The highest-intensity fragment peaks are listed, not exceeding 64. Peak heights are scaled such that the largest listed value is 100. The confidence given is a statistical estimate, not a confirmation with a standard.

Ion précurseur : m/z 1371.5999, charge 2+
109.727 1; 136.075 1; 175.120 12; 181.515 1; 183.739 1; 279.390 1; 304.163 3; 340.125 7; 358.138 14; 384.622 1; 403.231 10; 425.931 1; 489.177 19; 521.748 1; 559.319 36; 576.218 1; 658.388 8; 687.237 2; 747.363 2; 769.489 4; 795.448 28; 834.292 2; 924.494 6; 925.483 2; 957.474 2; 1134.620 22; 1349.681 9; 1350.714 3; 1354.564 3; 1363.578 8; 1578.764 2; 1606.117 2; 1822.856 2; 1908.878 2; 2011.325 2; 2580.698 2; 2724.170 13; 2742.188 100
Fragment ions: y1 at 175.120 | y2 at 304.163 | b3-H2O at 340.125 | b3 at 358.138 | y3 at 403.231 | b4 at 489.177 | y5 at 559.319 | b5 at 576.218 | y6 at 658.388 | b6-H2O at 687.237 | y7 at 795.448 | b7 at 834.292 | y8 at 924.494 | y10 at 1134.620 | y15 at 1578.764 | y19 at 1908.878 | parent at 2742.188
Proposed peptides:
1. (+27.99)-QSNMSEESGGEGGDTNPLEHVGVVER, 85%
Modified residues: formylation on the N-terminus; Calculated mass: 2741.1835 Da; Precursor mass error: +0.6 ppm; Share of listed intensity explained: 81%; Cleavages seen: 13 of 25; Taxon: Trypanosoma brucei; Precursor neutral mass: 2741.185 Da; Order not shown by the fragments: Q1-N3, S8-E11, G12-N16, P17-L18, G22-V23

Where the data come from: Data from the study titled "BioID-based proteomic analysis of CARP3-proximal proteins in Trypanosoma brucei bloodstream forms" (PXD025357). The sample originates from Trypanosoma brucei. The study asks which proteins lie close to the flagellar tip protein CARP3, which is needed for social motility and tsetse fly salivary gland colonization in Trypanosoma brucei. Experimental condition: material: cells; time: bloodstream form. Enzyme: trypsin. These spectra were measured on Q Exactive. Peaks come from MaxQuant's processed lists, in which most multiply charged fragments are given as 1+.